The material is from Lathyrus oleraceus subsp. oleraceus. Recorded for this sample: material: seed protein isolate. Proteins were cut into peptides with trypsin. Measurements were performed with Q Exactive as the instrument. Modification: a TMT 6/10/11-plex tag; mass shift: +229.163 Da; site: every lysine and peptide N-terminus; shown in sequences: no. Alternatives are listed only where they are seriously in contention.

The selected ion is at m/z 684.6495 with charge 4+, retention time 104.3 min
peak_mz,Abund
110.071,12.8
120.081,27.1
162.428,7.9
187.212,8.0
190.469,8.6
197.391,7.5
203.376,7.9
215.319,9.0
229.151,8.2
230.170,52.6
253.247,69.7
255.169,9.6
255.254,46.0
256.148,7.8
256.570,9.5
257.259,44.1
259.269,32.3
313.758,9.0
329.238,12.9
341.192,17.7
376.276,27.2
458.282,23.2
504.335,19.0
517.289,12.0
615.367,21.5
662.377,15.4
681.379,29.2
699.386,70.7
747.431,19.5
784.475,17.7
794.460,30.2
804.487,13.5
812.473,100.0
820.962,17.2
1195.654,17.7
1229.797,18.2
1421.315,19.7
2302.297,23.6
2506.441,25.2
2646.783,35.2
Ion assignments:
ion	m/z
y1 +K	376.276
y3 +GA	504.335
y12 2+	662.377
y14 2+ +GL	747.431
y15 2+ +F	820.962
b1 +V	329.238
b2 +E	458.282
b5 +PGS	699.386
b6 +I	812.473
y23-NH3 2+	1195.654
b5-H2O	681.379
b6-H2O	794.460
a6	784.475
Imm-F	120.081
intact tag	230.170
Candidate: VEPGSIVAIFGLGTVGLAVAEGAK with a sodium ion in place of a proton (+21.982 Da) (unlocalised)
ID confidence: 40%